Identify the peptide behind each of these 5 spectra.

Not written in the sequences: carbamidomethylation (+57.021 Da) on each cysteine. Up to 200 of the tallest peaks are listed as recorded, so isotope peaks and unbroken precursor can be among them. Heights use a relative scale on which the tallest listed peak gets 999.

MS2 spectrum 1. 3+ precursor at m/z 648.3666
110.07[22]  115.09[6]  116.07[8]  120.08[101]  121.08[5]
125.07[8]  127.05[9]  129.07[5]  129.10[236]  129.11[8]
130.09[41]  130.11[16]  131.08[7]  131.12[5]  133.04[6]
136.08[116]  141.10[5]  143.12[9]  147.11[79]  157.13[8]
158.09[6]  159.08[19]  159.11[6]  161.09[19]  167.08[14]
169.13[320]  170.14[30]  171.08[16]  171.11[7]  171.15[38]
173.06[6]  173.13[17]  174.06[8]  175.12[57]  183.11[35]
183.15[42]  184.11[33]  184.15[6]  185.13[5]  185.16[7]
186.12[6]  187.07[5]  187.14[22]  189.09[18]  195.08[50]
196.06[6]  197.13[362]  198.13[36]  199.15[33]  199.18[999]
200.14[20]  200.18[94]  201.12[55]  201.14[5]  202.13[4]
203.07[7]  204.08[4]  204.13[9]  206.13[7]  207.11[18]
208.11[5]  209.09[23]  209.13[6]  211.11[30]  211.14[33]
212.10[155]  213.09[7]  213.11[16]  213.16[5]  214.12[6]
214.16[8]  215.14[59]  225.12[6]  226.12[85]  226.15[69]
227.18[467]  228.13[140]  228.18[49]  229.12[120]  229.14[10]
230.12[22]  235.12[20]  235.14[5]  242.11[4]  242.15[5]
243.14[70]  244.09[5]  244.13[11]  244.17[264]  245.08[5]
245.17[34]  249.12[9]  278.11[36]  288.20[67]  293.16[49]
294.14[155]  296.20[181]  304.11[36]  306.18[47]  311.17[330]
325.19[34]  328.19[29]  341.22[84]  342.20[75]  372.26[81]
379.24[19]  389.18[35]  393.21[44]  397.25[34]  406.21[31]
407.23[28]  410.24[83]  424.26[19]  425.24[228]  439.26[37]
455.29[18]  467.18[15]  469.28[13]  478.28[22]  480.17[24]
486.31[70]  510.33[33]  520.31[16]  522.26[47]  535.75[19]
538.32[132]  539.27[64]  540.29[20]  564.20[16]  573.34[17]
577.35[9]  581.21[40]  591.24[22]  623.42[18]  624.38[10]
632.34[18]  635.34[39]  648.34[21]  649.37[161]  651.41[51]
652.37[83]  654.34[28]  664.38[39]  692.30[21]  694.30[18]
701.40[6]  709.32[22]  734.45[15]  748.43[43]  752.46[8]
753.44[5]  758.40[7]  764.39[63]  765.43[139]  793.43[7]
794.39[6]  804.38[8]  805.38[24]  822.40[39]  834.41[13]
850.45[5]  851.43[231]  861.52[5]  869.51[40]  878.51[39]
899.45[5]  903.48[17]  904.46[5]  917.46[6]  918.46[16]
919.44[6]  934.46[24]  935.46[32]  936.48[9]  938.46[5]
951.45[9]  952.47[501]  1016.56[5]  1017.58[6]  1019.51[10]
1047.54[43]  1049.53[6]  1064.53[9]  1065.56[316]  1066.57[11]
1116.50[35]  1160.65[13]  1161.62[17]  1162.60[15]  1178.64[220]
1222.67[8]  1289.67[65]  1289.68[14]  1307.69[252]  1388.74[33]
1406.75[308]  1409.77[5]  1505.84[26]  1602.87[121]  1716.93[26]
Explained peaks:
y1 147.11
y2 244.17
y3 372.26
y4 486.31
y5^2 325.19
y6 764.39
y7 851.43
y8 952.47
y9 1065.56
y10 1178.64
y11 1307.69
y11^2 654.34
y12 1406.75
y14 1602.87
y15 1716.93
b2 227.18
b3 341.22
y1-18 129.10
y1-17 130.09
y2-18 226.15
y4-17 469.28
y4-17^2 235.14
y5-17 632.34
y8-18 934.46
y9-18 1047.54
y10-17 1161.62
y11-18 1289.67
y12-18 1388.74
y14-17^2 793.43
b5-17 520.31
b7-17 748.43
a2 199.18
int. TS-28 161.09
int. PV-28 169.13
int. TS-18 171.08
int. VV-28 171.15
int. NP-28 184.11
int. LT-28 187.14
int. TS 189.09
int. PV 197.13
int. VV 199.15
int. LN-28 200.14
int. VE-28 201.12
int. SD 203.07
int. VE-18 211.11
int. NP 212.10
int. LT 215.14
int. LN 228.13
int. VE 229.12
int. NK 243.14
int. YN 278.11
int. PVV 296.20
int. TSD 304.11
int. NPV 311.17
int. VVE 328.19
int. VEL 342.20
int. NPVV 410.24
int. LNPV 424.26
int. PVVE 425.24
int. VELL 455.29
int. TSDY 467.18
int. SDYN 480.17
int. PVVEL 538.32
int. PVVELL 651.41
immonium Y 136.08
y1-18 iso1 130.11
int. PV-28 iso1 170.14
int. PV iso1 198.13
a2 iso1 200.18
int. VE-28 iso1 202.13
int. NP iso1 213.11
b2 iso1 228.18
int. LN iso1 229.14
int. VE iso1 230.12
y2 iso1 245.17
y9 iso1 1066.57
First choice: ILNPVVELLTSDYNKPK [99%]
Error: +0.2 ppm; Bond coverage: 14 of 16

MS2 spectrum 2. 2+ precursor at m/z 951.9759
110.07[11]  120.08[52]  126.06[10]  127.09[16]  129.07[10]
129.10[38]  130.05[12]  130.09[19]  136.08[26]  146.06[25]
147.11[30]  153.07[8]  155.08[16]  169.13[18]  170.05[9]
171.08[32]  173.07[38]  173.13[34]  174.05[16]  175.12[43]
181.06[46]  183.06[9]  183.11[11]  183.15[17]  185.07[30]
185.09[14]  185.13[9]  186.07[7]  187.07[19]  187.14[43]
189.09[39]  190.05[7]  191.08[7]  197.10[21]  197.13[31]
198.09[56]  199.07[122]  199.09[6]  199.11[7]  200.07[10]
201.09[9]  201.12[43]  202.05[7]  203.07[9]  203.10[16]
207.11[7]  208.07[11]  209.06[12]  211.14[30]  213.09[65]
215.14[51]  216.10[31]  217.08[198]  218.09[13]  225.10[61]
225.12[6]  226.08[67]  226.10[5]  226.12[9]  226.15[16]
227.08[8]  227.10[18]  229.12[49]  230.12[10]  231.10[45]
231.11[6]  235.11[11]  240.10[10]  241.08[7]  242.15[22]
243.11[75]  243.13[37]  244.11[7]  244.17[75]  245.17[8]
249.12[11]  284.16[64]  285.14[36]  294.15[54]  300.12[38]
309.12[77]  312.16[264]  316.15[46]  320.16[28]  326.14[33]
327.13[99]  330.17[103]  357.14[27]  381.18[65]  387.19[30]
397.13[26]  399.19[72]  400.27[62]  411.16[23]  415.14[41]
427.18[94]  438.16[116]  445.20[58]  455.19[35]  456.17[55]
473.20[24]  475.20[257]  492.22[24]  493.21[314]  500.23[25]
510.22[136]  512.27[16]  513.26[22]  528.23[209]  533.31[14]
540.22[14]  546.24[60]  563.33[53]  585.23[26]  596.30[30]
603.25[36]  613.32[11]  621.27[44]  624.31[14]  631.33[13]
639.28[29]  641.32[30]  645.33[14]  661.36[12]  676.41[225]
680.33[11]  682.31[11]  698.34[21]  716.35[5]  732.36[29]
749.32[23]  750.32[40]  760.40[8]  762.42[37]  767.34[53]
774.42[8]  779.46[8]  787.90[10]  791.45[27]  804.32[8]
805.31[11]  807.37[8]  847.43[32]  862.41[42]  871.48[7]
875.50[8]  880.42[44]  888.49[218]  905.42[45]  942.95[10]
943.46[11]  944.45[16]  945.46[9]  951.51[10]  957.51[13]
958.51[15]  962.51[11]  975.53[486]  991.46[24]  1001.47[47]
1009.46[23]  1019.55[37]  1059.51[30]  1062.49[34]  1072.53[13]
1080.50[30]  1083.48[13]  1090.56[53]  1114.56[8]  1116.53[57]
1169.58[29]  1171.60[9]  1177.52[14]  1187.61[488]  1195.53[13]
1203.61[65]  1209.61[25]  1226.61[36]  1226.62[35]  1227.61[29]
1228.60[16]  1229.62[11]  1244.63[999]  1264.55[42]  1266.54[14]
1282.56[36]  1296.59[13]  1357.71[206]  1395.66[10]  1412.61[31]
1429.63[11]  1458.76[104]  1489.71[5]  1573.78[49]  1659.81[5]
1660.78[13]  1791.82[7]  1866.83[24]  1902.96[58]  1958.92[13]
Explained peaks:
y1 147.11
y2 244.17
y3 400.27
y4 563.33
y5 676.41
y6 791.45
y7 888.49
y8 975.53
y9 1090.56
y10 1187.61
y11 1244.63
y12 1357.71
y13 1458.76
y14 1573.78
b2 217.08
b3 330.17
b4 445.20
b5 546.24
b7 716.35
y1-18 129.10
y1-17 130.09
y2-18 226.15
y8-18 957.51
y8-17 958.51
y11-18 1226.61
b2-18 199.07
b3-18 312.16
b4-18 427.18
b5-18 528.23
b6-18 641.32
b7-18 698.34
a2 189.09
int. GP-28 127.09
int. GP 155.08
int. SI-28 173.13
int. SI-18 183.11
int. TL-28 187.14
int. TL-18 197.13
int. SI 201.12
int. DS 203.07
int. PD 213.09
int. TL 215.14
int. ID 229.12
int. PDS 300.12
int. SID 316.15
int. GPDS 357.14
int. DTLG 387.19
int. DSPD 415.14
int. PDLYR 645.33
immonium Y 136.08
b2-18 iso1 200.07
b2 iso1 218.09
y2 iso1 245.17
y11-18 iso1 1227.61
First choice: ESIDTLGPDSPDLYRPK [99%]
Error: +0.1 ppm; Bond coverage: 15 of 16

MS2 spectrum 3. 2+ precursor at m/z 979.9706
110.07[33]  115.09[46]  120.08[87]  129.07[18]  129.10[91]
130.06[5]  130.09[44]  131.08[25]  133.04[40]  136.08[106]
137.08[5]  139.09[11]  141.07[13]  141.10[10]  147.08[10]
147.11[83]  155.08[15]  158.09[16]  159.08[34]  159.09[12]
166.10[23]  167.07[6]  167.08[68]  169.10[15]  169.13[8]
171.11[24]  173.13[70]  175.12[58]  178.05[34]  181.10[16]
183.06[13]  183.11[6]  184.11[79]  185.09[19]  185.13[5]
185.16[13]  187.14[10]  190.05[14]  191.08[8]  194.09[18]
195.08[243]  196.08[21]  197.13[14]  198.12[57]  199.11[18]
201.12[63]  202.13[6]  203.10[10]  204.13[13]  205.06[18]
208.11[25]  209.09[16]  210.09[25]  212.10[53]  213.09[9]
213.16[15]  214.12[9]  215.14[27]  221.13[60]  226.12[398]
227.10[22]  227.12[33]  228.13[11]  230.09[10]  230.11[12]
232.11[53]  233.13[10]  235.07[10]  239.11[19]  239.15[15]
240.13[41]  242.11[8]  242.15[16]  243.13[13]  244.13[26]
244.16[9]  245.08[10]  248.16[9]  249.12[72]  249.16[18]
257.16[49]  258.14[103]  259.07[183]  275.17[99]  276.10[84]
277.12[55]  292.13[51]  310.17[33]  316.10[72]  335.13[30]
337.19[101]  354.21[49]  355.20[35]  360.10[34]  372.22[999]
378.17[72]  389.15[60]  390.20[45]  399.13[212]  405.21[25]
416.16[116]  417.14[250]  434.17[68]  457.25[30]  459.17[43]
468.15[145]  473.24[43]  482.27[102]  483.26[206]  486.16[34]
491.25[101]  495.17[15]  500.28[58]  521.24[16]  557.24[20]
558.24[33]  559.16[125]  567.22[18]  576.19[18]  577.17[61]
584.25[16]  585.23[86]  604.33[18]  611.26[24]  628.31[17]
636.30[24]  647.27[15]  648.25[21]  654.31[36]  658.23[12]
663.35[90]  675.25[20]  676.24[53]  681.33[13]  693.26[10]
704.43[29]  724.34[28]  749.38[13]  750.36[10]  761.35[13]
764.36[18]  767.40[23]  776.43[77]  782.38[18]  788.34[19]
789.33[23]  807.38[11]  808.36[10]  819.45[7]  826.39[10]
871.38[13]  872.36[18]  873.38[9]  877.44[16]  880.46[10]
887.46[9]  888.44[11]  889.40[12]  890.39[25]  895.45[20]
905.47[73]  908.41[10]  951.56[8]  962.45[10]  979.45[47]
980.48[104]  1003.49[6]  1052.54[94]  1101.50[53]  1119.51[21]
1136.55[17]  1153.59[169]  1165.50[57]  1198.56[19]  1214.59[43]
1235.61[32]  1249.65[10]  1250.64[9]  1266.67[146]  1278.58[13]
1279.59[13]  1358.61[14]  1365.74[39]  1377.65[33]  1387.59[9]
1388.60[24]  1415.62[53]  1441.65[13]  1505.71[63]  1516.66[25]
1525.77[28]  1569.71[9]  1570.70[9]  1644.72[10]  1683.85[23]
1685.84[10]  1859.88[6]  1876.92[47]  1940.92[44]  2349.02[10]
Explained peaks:
y1 147.11
y2 275.17
y3 372.22
y4 500.28
y5 663.35
y6 776.43
y7 905.47
y8 1052.54
y9 1153.59
y10 1266.67
y11 1365.74
y12 1525.77
y14 1683.85
b2 276.10
b4 434.17
b6 693.26
y1-18 129.10
y1-17 130.09
y2-18 257.16
y2-17 258.14
y3-18 354.21
y3-17 355.20
y4-18 482.27
y4-17 483.26
y7-18 887.46
y7-17 888.44
y9-17 1136.55
y10-17 1249.65
b2-64 212.10
b2-17 259.07
b3-17 316.10
b4-18 416.16
b4-17 417.14
b5-18 576.19
b5-17 577.17
b6-18 675.25
b6-17 676.24
b7-18 788.34
b7-17 789.33
b10-64 1119.51
b10-18 1165.50
b11-18 1278.58
b12-18 1441.65
b13-18 1569.71
int. GT-28 131.08
int. GT-18 141.07
int. GT 159.08
int. VL-28 185.16
int. LT-28 187.14
int. LT-18 197.13
int. QP-28 198.12
int. M(ox)G 205.06
int. VL 213.16
int. LT 215.14
int. TF-28 221.13
int. QP 226.12
int. EL 243.13
int. TF 249.12
int. FE 277.12
int. YQ 292.13
int. TFE 378.17
int. FEL 390.20
int. LYQ 405.21
int. LTFE 491.25
immonium F 120.08
immonium C(cam) 133.04
immonium Y 136.08
immonium Y iso1 137.08
int. QP iso1 227.12
b11-18 iso1 1279.59
b13-18 iso1 1570.70
First choice: QM(ox)GTCVLTFELYQPQK [99%]
Error: -0.6 ppm; Bond coverage: 13 of 15

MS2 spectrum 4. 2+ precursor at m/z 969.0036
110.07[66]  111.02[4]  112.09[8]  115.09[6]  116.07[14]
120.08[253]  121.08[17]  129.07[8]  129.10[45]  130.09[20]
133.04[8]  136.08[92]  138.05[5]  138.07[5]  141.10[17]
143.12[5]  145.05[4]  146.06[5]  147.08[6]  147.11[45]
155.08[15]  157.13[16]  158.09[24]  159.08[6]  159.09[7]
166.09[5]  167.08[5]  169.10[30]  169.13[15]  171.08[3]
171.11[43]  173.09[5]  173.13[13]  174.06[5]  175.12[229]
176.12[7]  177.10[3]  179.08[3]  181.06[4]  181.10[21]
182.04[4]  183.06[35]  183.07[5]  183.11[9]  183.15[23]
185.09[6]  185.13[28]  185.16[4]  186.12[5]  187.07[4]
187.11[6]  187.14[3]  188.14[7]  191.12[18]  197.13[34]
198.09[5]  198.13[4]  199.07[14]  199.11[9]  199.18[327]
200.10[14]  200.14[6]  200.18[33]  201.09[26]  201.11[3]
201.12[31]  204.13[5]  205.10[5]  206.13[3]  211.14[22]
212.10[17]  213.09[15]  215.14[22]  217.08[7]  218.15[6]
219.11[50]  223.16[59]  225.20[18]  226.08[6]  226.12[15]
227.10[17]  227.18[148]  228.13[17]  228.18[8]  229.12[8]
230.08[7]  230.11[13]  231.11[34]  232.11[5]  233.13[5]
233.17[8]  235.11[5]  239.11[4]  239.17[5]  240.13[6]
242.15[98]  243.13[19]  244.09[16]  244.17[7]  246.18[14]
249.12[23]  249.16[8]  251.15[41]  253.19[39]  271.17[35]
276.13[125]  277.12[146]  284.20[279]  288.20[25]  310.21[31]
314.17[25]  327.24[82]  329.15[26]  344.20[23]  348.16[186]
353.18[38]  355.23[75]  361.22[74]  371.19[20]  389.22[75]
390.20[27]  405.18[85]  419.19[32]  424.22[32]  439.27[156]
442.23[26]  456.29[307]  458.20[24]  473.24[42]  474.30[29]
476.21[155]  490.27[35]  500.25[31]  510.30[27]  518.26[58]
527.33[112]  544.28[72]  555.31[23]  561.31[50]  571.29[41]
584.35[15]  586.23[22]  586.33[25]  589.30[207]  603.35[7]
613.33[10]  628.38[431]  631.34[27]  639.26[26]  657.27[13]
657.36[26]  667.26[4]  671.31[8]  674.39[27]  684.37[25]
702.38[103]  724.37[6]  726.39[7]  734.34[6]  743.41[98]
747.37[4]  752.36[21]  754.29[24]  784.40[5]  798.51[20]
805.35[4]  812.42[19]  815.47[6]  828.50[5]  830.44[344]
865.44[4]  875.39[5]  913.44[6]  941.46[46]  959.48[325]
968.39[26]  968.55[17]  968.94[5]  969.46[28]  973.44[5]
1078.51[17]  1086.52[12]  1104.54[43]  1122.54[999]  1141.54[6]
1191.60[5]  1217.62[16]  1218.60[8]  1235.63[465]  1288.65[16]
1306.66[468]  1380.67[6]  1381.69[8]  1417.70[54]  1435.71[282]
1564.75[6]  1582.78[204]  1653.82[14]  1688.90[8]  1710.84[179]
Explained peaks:
y1 175.12
y2 288.20
y4 456.29
y5 527.33
y6 628.38
y7 743.41
y8 830.44
y9 959.48
y10 1122.54
y11 1235.63
y12 1306.66
y13 1435.71
y14 1582.78
y15 1653.82
y16 1710.84
b2 227.18
b3 284.20
b4 355.23
b6 631.34
b7 702.38
b8 815.47
y1-17 158.09
y2-17 271.17
y4-17 439.27
y5-17 510.30
y8-18 812.42
y9-18 941.46
y10-18 1104.54
y11-18 1217.62
y11-17 1218.60
y12-18 1288.65
y13-18 1417.70
y14-18 1564.75
b6-18 613.33
b7-18 684.37
a2 199.18
a4 327.24
a6 603.35
a7 674.39
int. GA 129.07
int. AP-28 141.10
int. IG-28 143.12
int. TA-18 155.08
int. AI-28 157.13
int. AP 169.10
int. IG 171.11
int. TA 173.09
int. AI 185.13
int. AF-28 191.12
int. ES-18 199.07
int. EA 201.09
int. ES 217.08
int. AF 219.11
int. APA 240.13
int. IGA 242.15
int. FE-28 249.12
int. GAF 276.13
int. FE 277.12
int. EAI 314.17
int. AFE 348.16
int. IGAF 389.22
int. GAFE 405.18
int. AFEA 419.19
immonium R-17 112.09
immonium F 120.08
immonium Y 136.08
immonium F iso1 121.08
y1 iso1 176.12
a2 iso1 200.18
b2 iso1 228.18
First choice: LIGAFEAIYESDTAPALR [99%]
Error: -0.8 ppm; Bond coverage: 15 of 17

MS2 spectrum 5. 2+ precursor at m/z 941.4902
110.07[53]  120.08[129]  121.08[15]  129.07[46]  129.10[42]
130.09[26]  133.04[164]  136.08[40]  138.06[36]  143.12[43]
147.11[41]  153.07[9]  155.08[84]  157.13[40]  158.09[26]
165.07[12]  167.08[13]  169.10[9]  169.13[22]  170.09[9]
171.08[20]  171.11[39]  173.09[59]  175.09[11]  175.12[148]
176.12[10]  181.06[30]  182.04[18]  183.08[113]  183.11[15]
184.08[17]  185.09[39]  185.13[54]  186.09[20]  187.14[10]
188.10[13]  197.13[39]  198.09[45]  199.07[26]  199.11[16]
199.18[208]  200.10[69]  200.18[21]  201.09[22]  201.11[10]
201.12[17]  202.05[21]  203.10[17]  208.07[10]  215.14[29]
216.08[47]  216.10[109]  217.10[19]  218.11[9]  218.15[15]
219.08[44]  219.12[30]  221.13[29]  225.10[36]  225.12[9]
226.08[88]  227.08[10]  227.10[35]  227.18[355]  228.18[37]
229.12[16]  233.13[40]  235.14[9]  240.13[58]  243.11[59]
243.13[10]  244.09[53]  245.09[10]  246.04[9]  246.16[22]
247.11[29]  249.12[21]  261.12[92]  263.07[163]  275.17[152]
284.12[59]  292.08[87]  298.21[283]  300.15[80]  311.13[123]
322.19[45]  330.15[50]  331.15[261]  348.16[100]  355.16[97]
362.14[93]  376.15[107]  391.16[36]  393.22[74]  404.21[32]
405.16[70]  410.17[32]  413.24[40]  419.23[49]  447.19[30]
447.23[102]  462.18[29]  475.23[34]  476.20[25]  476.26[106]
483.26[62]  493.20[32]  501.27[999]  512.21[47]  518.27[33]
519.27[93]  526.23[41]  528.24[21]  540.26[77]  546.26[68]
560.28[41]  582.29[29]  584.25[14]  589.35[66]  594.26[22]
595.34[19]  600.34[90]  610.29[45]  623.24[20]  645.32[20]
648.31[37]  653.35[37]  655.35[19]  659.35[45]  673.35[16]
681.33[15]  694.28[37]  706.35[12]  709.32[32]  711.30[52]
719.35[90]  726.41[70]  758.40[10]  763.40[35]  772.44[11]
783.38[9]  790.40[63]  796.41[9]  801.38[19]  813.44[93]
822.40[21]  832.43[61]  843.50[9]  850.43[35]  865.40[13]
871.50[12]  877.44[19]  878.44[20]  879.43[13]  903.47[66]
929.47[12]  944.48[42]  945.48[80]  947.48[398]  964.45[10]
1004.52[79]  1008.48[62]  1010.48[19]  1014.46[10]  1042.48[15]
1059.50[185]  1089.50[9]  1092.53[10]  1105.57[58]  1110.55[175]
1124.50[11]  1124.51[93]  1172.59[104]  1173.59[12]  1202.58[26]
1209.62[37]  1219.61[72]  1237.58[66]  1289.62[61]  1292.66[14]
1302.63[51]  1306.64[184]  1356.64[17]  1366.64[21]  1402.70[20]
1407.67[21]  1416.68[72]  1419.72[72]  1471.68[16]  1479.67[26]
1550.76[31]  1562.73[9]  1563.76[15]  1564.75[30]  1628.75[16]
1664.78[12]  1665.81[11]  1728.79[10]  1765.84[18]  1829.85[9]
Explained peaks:
y1 147.11
y2 218.15
y3 275.17
y4 404.21
y5 501.27
y6 600.34
y7 763.40
y8 850.43
y9 947.48
y10 1110.55
y11 1209.62
y12 1356.64
y13 1471.68
b2 227.18
b3 298.21
y1-18 129.10
y1-17 130.09
y2-17 201.12
y5-18 483.26
y8-18 832.43
y9-18 929.47
y10-18 1092.53
y12-64 1292.66
y13-64 1407.67
b6-18 655.35
b8-64 871.50
a2 199.18
int. PEG 284.12
int. ALD 300.15
int. YPS-18 330.15
int. YPS 348.16
int. PEGA 355.16
int. DM(ox)V 362.14
int. LDM(ox) 376.15
int. M(ox)VY 410.17
int. LALD 413.24
int. LDM(ox)V 475.23
immonium Y 136.08
a2 iso1 200.18
b2 iso1 228.18
First choice: ILALDM(ox)VYPSYVPEGAK [99%]
Error: +3.4 ppm; Bond coverage: 15 of 16

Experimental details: Organisms in this study: Spodoptera frugiperda and Trichoplusia ni. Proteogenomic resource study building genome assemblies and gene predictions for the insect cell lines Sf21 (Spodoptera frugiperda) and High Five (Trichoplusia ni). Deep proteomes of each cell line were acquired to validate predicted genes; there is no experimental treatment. Digestion enzyme: trypsin. The software merged each recognised isotope cluster into one peak at charge 1.